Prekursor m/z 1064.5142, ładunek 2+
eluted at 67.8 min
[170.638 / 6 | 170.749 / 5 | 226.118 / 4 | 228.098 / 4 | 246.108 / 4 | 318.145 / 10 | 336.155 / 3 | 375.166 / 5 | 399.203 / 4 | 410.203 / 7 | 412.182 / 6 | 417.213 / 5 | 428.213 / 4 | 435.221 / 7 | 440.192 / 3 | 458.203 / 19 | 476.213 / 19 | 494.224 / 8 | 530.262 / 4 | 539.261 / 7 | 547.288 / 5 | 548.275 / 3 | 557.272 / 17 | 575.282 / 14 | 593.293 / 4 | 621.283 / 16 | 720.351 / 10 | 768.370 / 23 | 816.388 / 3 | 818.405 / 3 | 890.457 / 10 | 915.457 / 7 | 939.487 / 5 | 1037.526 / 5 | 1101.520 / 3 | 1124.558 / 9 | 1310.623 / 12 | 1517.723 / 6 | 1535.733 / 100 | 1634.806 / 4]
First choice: SASFTVPQGESFGLVGESGSGK (90%)
Theoretical neutral mass: 2127.0120 Da; Precursor mass error: +0.9 ppm; Matched intensity: 74%; Backbone bonds with an ion: 10 of 21; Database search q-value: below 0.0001; Species: Paracoccus denitrificans; Measured neutral mass: 2127.014 Da; Order taken from the database: S1-S3, F4-T5, P7-Q8, G9-E10, G13-L14, G16-E17, S18-K22
Marked peaks: {"internal PQ": 226.118, "b3-H2O+": 228.098, "b3+": 246.108, "internal SFT-H2O": 318.145, "internal SFT": 336.155, "b4-H2O+": 375.166, "internal PQGE": 412.182, "y5-H2O+": 417.213, "y5+": 435.221, "b5-H2O+": 476.213, "b5+": 494.224, "b6-H2O+": 575.282, "b6+": 593.293, "y7+": 621.283, "y8+": 720.351, "y16++": 768.370, "b8+": 818.405, "y10+": 890.457, "y11+": 1037.526, "y12+": 1124.558, "y14+": 1310.623, "y16-H2O+": 1517.723, "y16+": 1535.733, "y17+": 1634.806}

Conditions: The sample under study is from Paracoccus denitrificans SD1. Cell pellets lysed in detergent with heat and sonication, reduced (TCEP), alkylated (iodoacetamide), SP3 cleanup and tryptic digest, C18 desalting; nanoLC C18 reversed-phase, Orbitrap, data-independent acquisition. The sample: material: cells. The digestion used trypsin. Acquisition: HCD on Orbitrap Exploris 480.